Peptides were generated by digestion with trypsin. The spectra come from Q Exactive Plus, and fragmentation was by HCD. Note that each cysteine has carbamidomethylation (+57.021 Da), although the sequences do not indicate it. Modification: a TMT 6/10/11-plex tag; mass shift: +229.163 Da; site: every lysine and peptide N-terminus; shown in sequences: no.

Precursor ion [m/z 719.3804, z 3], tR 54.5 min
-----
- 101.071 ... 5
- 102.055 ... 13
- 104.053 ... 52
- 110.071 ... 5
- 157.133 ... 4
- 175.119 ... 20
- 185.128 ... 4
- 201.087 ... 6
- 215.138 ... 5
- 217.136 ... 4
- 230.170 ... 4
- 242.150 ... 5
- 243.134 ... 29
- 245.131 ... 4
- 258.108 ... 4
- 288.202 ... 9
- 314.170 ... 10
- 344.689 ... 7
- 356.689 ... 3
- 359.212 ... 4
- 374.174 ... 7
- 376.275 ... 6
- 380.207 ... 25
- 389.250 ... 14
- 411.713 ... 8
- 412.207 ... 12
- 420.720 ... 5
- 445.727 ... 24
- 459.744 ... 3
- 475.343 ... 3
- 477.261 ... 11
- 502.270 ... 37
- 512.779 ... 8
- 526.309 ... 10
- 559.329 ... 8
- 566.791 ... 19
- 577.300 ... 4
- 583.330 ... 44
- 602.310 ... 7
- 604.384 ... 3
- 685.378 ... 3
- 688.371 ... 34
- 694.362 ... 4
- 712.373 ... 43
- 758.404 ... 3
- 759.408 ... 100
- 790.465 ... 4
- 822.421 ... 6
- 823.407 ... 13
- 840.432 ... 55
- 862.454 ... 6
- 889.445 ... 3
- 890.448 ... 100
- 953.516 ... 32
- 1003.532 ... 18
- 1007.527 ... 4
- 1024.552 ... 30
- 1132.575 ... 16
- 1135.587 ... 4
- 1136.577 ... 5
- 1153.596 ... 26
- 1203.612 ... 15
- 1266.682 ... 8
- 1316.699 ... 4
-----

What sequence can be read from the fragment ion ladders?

With a charge of 3+, the precursor at m/z 719.3804 amounts to 2155.119 Da as a neutral molecule.

y ions read from the C-terminal end; the starting point is water plus a proton (19.018):
y1 175.119: +156.101 = R
y2 288.202: +113.083 = L/I
y3 389.250: +101.048 = T
y4 526.309: +137.059 = H
y5 583.330: +57.021 = G
y6 712.373: +129.043 = E
y7 840.432: +128.059 = Q
y8 953.516: +113.084 = L/I
y9 1024.552: +71.036 = A
y10 1153.596: +129.044 = E
y11 1266.682: +113.086 = L/I
Final y -> MH+: 889.44 = an open gap

Start at 1.007 (a proton) and follow the b series from the N-terminus:
b1 359.212: +358.205 = E with the terminal +229.16
b3 559.329: +200.117 = a gap that may be L/I + S, or T + V (this step gives no order)
b4 688.371: +129.042 = E
b5 759.408: +71.037 = A
b6 890.448: +131.040 = M
b7 1003.532: +113.084 = L/I
b8 1132.575: +129.043 = E
b9 1203.612: +71.037 = A
b10 1316.699: +113.087 = L/I

Together the steps give E{200.117}EAMLEALQEGHTLR, with each open stretch written as its mass. L = Leu or Ile.

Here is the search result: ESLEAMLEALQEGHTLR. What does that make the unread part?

Gap 200.117 -> SL (200.116)
Peptide mass: 2155.115 Da (calculated).

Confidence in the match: high, 99%
Peak labels:
| m/z | ion |
|---|---|
| 101.071 | imm. Q |
| 102.055 | imm. E |
| 104.053 | imm. M |
| 110.071 | imm. H |
| 157.133 | internal AL-28 |
| 175.119 | y1 |
| 185.128 | internal AL |
| 201.087 | internal EA |
| 215.138 | internal TL |
| 217.136 | internal ML-28 |
| 230.170 | tag ion |
| 242.150 | internal LQ |
| 243.134 | internal LE |
| 245.131 | internal ML |
| 258.108 | internal QE |
| 288.202 | y2 |
| 314.170 | internal LEA |
| 356.689 | y6^2 |
| 359.212 | b1 |
| 374.174 | internal MLE |
| 389.250 | y3 |
| 411.713 | y7-18^2 |
| 412.207 | y7-17^2 |
| 420.720 | y7^2 |
| 477.261 | y8^2 |
| 512.779 | y9^2 |
| 526.309 | y4 |
| 559.329 | b3 |
| 577.300 | y10^2 |
| 583.330 | y5 |
| 688.371 | b4 |
| 694.362 | y6-18 |
| 712.373 | y6 |
| 759.408 | b5 |
| 822.421 | y7-18 |
| 823.407 | y7-17 |
| 840.432 | y7 |
| 862.454 | a6 |
| 890.448 | b6 |
| 953.516 | y8 |
| 1003.532 | b7 |
| 1007.527 | y9-17 |
| 1024.552 | y9 |
| 1132.575 | b8 |
| 1135.587 | y10-18 |
| 1136.577 | y10-17 |
| 1153.596 | y10 |
| 1203.612 | b9 |
| 1266.682 | y11 |
| 1316.699 | b10 |